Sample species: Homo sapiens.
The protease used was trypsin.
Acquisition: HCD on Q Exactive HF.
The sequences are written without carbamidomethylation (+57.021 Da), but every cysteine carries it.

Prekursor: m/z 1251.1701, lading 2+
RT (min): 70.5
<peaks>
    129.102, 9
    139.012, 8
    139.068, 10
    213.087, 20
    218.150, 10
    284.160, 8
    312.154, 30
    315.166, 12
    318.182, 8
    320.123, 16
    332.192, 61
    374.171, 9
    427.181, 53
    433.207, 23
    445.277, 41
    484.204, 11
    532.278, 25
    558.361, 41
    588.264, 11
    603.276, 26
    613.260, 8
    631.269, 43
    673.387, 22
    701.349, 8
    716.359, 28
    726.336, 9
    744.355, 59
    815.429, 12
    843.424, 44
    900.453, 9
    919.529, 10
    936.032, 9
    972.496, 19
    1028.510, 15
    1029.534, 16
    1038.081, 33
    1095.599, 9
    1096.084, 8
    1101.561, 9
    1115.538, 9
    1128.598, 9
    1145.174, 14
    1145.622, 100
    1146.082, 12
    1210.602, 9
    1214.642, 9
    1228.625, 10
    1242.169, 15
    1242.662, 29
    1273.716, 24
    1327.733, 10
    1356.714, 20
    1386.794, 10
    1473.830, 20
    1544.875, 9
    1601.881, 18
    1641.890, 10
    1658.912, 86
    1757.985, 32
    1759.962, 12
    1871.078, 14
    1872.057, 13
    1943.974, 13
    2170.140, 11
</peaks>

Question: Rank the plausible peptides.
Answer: PDVDGFLVGGASLKPEFVDIINAK (99%)

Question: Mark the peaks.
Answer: 1145.622 y10, 1658.912 y16, 332.192 y3, 744.355 b7, 427.181 b4, 843.424 b8, 631.269 b6, 445.277 y4, 558.361 y5, 1038.081 y20 2+, 1757.985 y17, 312.154 b3, 1242.662 parent-NH3 2+, 716.359 a7, 603.276 a6, 1273.716 y11, 433.207 internal DGFL, 673.387 y6, 1473.830 y13, 1356.714 b14, 213.087 b2, 972.496 b19 2+, 1601.881 y15, 320.123 internal DGF, 1028.510 b11, 1242.169 parent-H2O 2+, 1871.078 y18, 1943.974 b19, 815.429 a8, 315.166 y3-NH3, 588.264 internal PEFVD, 484.204 b5, 2170.140 b21, 1386.794 y12, 218.150 y2, 919.529 y8, 1228.625 b13, 1641.890 y16-NH3, 1544.875 y14, 1095.599 y21 2+, 129.102 y1-H2O, 374.171 internal PEF, 1115.538 b12, 1210.602 b13-H2O, 936.032 y18 2+, 900.453 b9, 1128.598 y10-NH3, 613.260 b6-H2O, 318.182 internal GFL, 701.349 internal PEFVDI, 284.160 a3

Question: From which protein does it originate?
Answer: Triosephosphate isomerase (TPI1, P60174), residues 225 to 248.